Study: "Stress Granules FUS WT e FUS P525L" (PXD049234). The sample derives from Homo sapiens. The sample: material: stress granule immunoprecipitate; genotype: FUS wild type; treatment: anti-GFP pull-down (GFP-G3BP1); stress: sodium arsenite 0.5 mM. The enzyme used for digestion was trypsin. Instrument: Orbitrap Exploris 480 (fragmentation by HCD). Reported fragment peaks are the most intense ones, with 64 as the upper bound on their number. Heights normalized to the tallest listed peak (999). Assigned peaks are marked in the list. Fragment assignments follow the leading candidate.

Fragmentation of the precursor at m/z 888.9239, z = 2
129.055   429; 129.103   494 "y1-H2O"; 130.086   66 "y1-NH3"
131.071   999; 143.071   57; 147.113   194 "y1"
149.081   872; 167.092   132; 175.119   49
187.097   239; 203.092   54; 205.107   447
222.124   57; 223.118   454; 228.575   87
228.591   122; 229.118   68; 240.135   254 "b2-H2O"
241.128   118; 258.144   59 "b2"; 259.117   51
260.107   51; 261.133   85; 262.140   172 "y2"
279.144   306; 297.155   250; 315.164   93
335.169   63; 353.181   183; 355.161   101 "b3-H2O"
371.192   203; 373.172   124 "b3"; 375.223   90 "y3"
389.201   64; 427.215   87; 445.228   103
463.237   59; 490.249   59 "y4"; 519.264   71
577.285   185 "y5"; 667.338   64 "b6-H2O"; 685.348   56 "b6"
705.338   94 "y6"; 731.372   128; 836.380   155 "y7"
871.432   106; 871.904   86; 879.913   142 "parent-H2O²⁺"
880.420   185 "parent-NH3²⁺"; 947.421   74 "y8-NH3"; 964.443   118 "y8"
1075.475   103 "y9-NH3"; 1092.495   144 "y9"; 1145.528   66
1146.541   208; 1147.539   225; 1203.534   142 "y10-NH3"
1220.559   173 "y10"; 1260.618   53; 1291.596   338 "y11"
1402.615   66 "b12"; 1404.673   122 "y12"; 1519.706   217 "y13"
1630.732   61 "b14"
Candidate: EKDLAQQQMQSDLDK, almost certain, 99%
Calculated monoisotopic mass: 1775.8360 Da
Precursor error: -1.5 ppm
Share of listed intensity explained: 38%
Bond coverage: 13 of 14
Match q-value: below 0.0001
From protein: Rootletin (CROCC, Q5TZA2)
Residues: 378-392
Protein's organism: Homo sapiens